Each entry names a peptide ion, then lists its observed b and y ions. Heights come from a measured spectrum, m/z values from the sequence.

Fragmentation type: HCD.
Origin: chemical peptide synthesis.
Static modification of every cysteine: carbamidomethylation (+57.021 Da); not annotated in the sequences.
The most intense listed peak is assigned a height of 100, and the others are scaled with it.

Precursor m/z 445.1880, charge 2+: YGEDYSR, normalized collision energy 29
	175.119/14 <y1>
	221.092/18 <b2>
	262.151/6 <y2>
	425.214/22 <y3>
	540.241/24 <y4>
	669.284/30 <y5>
	726.305/100 <y6>

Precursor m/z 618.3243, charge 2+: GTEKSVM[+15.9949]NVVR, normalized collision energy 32
	159.076/7 <b2>
	175.119/18 <y1>
	274.187/8 <y2>
	288.119/4 <b3>
	373.256/4 <y3>
	416.214/8 <b4>
	474.768/37 <y8++>
	487.299/11 <y4>
	503.246/10 <b5>
	539.290/18 <y9++>
	589.814/7 <y10++>
	602.314/5 <b6>
	634.334/18 <y5>
	733.403/24 <y6>
	749.350/1 <b7>
	820.435/100 <y7>
	863.393/4 <b8>
	948.530/20 <y8>
	962.461/5 <b9>
	1061.530/1 <b10>
	1077.572/7 <y9>

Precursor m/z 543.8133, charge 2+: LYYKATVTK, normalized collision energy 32
	147.113/19 <y1>
	248.160/23 <y2>
	277.155/40 <b2>
	324.208/3 <y6++>
	347.229/6 <y3>
	405.740/31 <y7++>
	440.218/3 <b3>
	448.277/13 <y4>
	487.271/44 <y8++>
	519.314/40 <y5>
	568.313/1 <b4>
	639.350/4 <b5>
	647.409/42 <y6>
	740.398/5 <b6>
	810.472/100 <y7>
	839.466/5 <b7>
	940.514/2 <b8>
	973.535/22 <y8>

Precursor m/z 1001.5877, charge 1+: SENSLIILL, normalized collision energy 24
	245.186/3 <y2>
	331.125/3 <b3>
	418.157/5 <b4>
	471.354/7 <y4>
	531.241/39 <b5>
	584.438/2 <y5>
	644.325/96 <b6>
	757.409/100 <b7>
	870.493/63 <b8>

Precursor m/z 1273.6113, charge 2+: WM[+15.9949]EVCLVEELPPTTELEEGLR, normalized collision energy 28
	175.119/2 <y1>
	334.122/3 <b2>
	345.224/2 <y3>
	463.165/5 <b3>
	562.233/8 <b4>
	716.394/1 <y6>
	722.264/3 <b5>
	835.348/8 <b6>
	845.436/1 <y7>
	934.416/11 <b7>
	1063.459/4 <b8>
	1144.584/6 <y10>
	1192.501/9 <b9>
	1241.637/100 <y11>
	1305.585/13 <b10>
	1354.721/10 <y12>
	1483.764/5 <y13>
	1612.807/6 <y14>
	1711.875/1 <y15>

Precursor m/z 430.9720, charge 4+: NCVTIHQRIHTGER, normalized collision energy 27
	175.119/4 <y1>
	231.619/3 <y4++>
	275.081/8 <b2>
	300.148/1 <y5++>
	332.849/1 <y8+++>
	361.183/4 <y3>
	378.536/33 <y9+++>
	416.230/23 <y10+++>
	434.741/4 <y7++>
	449.913/100 <y11+++>
	462.231/6 <y4>
	482.936/63 <y12+++>
	498.770/20 <y8++>
	536.279/24 <y13+++>
	567.300/38 <y9++>
	599.290/3 <y5>
	623.842/14 <y10++>
	674.366/22 <y11++>
	723.900/2 <y12++>

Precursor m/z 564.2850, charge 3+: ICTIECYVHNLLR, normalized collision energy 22
	274.122/19 <b2>
	375.170/2 <b3>
	515.330/1 <y4>
	537.779/4 <y8++>
	602.301/11 <y9++>
	652.389/2 <y5>
	658.843/13 <y10++>
	709.366/100 <y11++>
	789.382/37 <y12++>

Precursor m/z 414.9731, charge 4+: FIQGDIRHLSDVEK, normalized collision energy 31
	147.113/100 <y1>
	261.160/25 <b2>
	276.155/44 <y2>
	360.870/4 <b9+++>
	366.208/77 <y9+++>
	375.224/52 <y3>
	389.218/6 <b3>
	415.730/8 <b7++>
	423.558/12 <y11+++>
	461.246/42 <b12+++>
	466.244/8 <y12+++>
	484.259/8 <b8++>
	490.251/25 <y4>
	492.267/15 <y8++>
	503.939/4 <y13+++>
	540.801/2 <b9++>
	548.809/100 <y9++>
	577.283/73 <y5>
	606.323/10 <y10++>
	634.833/75 <y11++>
	641.831/6 <b11++>
	698.863/52 <y12++>
	827.426/6 <y7>
	830.452/2 <b7>

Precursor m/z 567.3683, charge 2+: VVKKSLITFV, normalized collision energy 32
	118.086/26 <y1>
	199.144/40 <b2>
	265.155/100 <y2>
	366.202/11 <y3>
	435.295/6 <b8++>
	455.334/6 <b4>
	468.300/7 <y8++>
	508.829/14 <b9++>
	517.834/13 <y9++>
	542.366/6 <b5>
	655.450/18 <b6>
	768.534/39 <b7>
	807.497/12 <y7>
	869.582/41 <b8>
	935.592/52 <y8>
	1016.650/12 <b9>
	1034.661/6 <y9>

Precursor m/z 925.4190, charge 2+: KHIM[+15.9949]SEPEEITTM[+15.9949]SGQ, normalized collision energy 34
	147.076/75 <y1>
	204.098/41 <y2>
	266.161/38 <b2>
	291.130/49 <y3>
	379.245/42 <b3>
	438.165/52 <y4>
	484.729/14 <b8++>
	526.281/16 <b4>
	539.213/35 <y5>
	549.250/84 <b9++>
	605.792/33 <b10++>
	613.313/9 <b5>
	640.261/22 <y6>
	656.316/17 <b11++>
	742.355/100 <b6>
	753.345/5 <y7>
	839.408/6 <b7>
	968.451/27 <b8>
	1097.493/73 <b9>
	1108.483/8 <y10>
	1210.577/42 <b10>
	1311.625/9 <b11>

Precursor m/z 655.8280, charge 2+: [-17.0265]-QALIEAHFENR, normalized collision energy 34
	175.119/20 <y1>
	183.076/3 <b2>
	289.162/57 <y2>
	296.160/29 <b3>
	351.670/55 <y5++>
	387.188/31 <y6++>
	409.245/49 <b4>
	418.204/31 <y3>
	451.709/24 <y7++>
	508.251/25 <y8++>
	538.287/16 <b5>
	564.793/7 <y9++>
	565.273/83 <y4>
	609.324/4 <b6>
	702.332/77 <y5>
	746.383/9 <b7>
	773.369/86 <y6>
	893.452/3 <b8>
	902.411/100 <y7>
	1015.496/19 <y8>
	1022.494/3 <b9>
	1128.580/1 <y9>
	1136.537/1 <b10>

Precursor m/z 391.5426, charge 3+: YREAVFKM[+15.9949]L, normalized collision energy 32
	132.102/5 <y1>
	225.111/7 <b3++>
	260.629/5 <b4++>
	277.654/2 <y4++>
	279.137/34 <y2>
	320.172/21 <b2>
	407.232/20 <y3>
	449.214/59 <b3>
	520.251/100 <b4>
	521.263/22 <b8++>
	554.301/20 <y4>
	619.320/14 <b5>
	766.388/6 <b6>
	894.483/18 <b7>

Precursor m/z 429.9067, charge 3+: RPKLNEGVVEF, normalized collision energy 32
	166.086/100 <y1>
	254.161/14 <b2>
	295.129/1 <y2>
	305.195/4 <b5++>
	369.716/3 <b6++>
	382.256/6 <b3>
	398.227/23 <b7++>
	447.761/26 <b8++>
	495.340/5 <b4>
	497.296/2 <b9++>
	609.383/8 <b5>
	738.426/10 <b6>
	795.447/25 <b7>
	894.516/36 <b8>
	993.584/3 <b9>

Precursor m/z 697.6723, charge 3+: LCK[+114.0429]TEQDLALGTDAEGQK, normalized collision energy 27
	147.113/4 <y1>
	274.122/9 <b2>
	275.171/2 <y2>
	332.193/9 <y3>
	403.188/1 <y8++>
	437.708/2 <b6++>
	459.730/5 <y9++>
	461.235/4 <y4>
	495.221/16 <b7++>
	516.260/5 <b3>
	532.273/10 <y5>
	551.763/11 <b8++>
	587.282/12 <b9++>
	617.308/2 <b4>
	643.824/2 <b10++>
	647.299/12 <y6>
	746.350/4 <b5>
	748.347/19 <y7>
	805.369/100 <y8>
	874.409/5 <b6>
	880.412/3 <b15++>
	909.447/2 <y16++>
	918.453/50 <y9>
	989.463/40 <y17++>
	1102.520/6 <b8>
	1173.557/16 <b9>
	1217.601/2 <y12>
	1286.641/1 <b10>